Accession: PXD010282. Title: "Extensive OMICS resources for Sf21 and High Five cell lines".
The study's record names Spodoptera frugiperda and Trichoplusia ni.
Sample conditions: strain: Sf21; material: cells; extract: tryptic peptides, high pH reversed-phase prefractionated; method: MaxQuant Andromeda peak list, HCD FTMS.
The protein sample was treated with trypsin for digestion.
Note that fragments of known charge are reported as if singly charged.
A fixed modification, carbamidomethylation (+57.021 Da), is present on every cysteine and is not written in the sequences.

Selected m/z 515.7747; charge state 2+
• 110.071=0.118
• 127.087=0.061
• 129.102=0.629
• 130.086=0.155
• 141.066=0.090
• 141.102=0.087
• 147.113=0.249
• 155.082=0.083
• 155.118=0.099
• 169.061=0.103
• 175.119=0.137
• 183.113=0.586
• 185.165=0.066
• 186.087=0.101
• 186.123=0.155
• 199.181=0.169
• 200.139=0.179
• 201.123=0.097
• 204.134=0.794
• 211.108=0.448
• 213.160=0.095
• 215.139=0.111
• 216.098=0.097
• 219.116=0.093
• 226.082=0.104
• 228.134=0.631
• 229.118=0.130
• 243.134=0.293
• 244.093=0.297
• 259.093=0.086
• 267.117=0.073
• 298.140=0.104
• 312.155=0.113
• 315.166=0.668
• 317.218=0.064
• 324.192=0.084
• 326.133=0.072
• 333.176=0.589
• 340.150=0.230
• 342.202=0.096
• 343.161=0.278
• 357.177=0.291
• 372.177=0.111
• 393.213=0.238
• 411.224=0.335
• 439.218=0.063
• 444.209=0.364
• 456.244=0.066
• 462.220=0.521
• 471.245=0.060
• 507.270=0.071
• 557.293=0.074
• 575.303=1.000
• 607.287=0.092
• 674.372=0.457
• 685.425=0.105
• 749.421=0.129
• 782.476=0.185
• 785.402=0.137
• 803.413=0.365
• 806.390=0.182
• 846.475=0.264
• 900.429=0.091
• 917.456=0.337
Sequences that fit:
* LNEVLEEGK: 0.99
Mods: none | Calculated monoisotopic mass: 1029.5342 Da | Precursor error: +0.6 ppm | Intensity explained: 74% | Neutral mass: 1029.535 Da
Marked peaks:
• 110.071=0.118 unknown
• 127.087=0.061 unknown
• 129.102=0.629 y1-H2O
• 130.086=0.155 y1-NH3
• 141.066=0.090 unknown
• 141.102=0.087 unknown
• 147.113=0.249 y1
• 155.082=0.083 unknown
• 155.118=0.099 unknown
• 169.061=0.103 unknown
• 175.119=0.137 unknown
• 183.113=0.586 unknown
• 185.165=0.066 VL-CO internal
• 186.087=0.101 unknown
• 186.123=0.155 y2-H2O
• 199.181=0.169 unknown
• 200.139=0.179 a2
• 201.123=0.097 EV-CO internal
• 204.134=0.794 y2
• 211.108=0.448 b2-NH3
• 213.160=0.095 VL internal
• 215.139=0.111 LE-CO internal
• 216.098=0.097 NE-CO internal
• 219.116=0.093 unknown
• 226.082=0.104 NE-H2O internal
• 228.134=0.631 b2
• 229.118=0.130 EV internal
• 243.134=0.293 LE internal
• 244.093=0.297 NE internal
• 259.093=0.086 EE internal
• 267.117=0.073 unknown
• 298.140=0.104 unknown
• 312.155=0.113 unknown
• 315.166=0.668 y3-H2O
• 317.218=0.064 unknown
• 324.192=0.084 EVL-H2O internal
• 326.133=0.072 unknown
• 333.176=0.589 y3
• 340.150=0.230 b3-NH3
• 342.202=0.096 EVL internal
• 343.161=0.278 NEV internal
• 357.177=0.291 b3
• 372.177=0.111 LEE internal
• 393.213=0.238 unknown
• 411.224=0.335 unknown
• 439.218=0.063 b4-NH3
• 444.209=0.364 y4-H2O
• 456.244=0.066 b4
• 462.220=0.521 y4
• 471.245=0.060 EVLE internal
• 507.270=0.071 unknown
• 557.293=0.074 y5-H2O
• 575.303=1.000 y5
• 607.287=0.092 unknown
• 674.372=0.457 y6
• 685.425=0.105 unknown
• 749.421=0.129 unknown
• 782.476=0.185 unknown
• 785.402=0.137 y7-H2O
• 803.413=0.365 y7
• 806.390=0.182 unknown
• 846.475=0.264 unknown
• 900.429=0.091 y8-NH3
• 917.456=0.337 y8